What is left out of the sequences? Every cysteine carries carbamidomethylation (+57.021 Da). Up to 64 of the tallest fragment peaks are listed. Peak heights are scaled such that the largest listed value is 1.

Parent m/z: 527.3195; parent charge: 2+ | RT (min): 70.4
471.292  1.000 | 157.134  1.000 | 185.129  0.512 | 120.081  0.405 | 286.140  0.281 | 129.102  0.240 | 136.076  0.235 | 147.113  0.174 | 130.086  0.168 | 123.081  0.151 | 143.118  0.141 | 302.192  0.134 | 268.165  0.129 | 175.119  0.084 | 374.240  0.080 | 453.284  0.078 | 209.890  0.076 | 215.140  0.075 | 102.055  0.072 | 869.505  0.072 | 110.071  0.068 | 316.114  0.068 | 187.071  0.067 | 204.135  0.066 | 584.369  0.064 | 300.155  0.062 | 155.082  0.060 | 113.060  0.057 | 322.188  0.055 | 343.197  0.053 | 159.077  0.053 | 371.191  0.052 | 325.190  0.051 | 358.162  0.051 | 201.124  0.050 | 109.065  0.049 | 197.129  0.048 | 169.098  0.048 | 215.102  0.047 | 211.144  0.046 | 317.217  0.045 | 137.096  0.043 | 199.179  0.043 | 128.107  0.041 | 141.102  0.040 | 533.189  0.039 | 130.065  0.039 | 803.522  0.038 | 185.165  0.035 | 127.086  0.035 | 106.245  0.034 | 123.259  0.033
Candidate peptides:
1) ALADVIPGLGK (0.99)
Theoretical neutral mass: 1052.6230 Da
Explained intensity: 64%
Bonds covered: 8 of 10
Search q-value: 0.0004
Protein: NAD(P)-binding domain-containing protein (PTTT1_LOCUS31397, A0A8J9SAC1)
Position in protein: 10-20
Neutral mass: 1052.624 Da
Order not fixed by the main ion series: A1-L2, A3-D4
Peak assignments: 127.086 -> internal PG-CO | 129.102 -> y1-H2O | 130.086 -> y1-NH3 | 147.113 -> y1 | 155.082 -> internal PG | 157.134 -> a2 | 159.077 -> internal AD-CO | 185.129 -> b2 | 187.071 -> internal AD | 204.135 -> y2 | 211.144 -> internal IP | 215.102 -> internal DV | 268.165 -> internal IPG | 286.140 -> internal ADV | 300.155 -> internal LAD | 317.217 -> y3 | 343.197 -> a4 | 371.191 -> b4 | 374.240 -> y4 | 471.292 -> y5 | 584.369 -> y6 | 869.505 -> y9

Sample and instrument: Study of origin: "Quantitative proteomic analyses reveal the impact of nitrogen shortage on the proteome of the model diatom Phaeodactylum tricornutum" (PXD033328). Source organism: Phaeodactylum tricornutum. Conditions of this sample: strain: Pt1 CCMP2561; material: cells; time: 7 days. Protease for the digest: trypsin. The peptide ions were fragmented by HCD; the mass spectrometer was Q Exactive HF.